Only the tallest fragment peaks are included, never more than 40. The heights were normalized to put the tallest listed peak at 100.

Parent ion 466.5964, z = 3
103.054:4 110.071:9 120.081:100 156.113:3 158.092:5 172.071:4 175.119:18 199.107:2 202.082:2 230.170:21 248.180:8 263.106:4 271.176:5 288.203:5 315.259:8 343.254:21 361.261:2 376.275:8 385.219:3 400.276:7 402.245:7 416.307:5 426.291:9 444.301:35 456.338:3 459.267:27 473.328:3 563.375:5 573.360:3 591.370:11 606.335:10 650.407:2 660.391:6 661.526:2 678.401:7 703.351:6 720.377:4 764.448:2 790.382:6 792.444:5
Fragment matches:
- y1, 175.119
- y2, 288.203
- y3, 402.245
- y4, 459.267
- y5, 606.335
- y6, 720.377
- b1, 343.254
- b2, 444.301
- b3, 591.370
- b4, 678.401
- b5, 792.444
- y1-NH3, 158.092
- y2-NH3, 271.176
- y3-NH3, 385.219
- y6-NH3, 703.351
- y7-NH3, 790.382
- b2-H2O, 426.291
- b3-H2O, 573.360
- b4-H2O, 660.391
- a1, 315.259
- a2, 416.307
- a3, 563.375
- a4, 650.407
- a5, 764.448
- internal GN, 172.071
- internal SN, 202.082
- immonium F, 120.081
- cleaved tag, 230.170
Matches:
#1 (+229.16)-LTFSNFGNLR 0.99
Modifications: a TMT 6/10/11-plex tag on the N-terminus; Backbone bonds with an ion: 9 of 9; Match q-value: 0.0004; Order taken from the database: none

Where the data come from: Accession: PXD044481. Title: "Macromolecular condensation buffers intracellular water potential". Sampled organism(s): Mus musculus. Conditions of this sample: material: primary lung fibroblasts; tmt channels: control, hypoosmotic, hyperosmotic, low temperature, high temperature (duplicates) mixed in one run. Protease for the digest: trypsin. The fragmentation method was HCD, and the measurements were made on Q Exactive.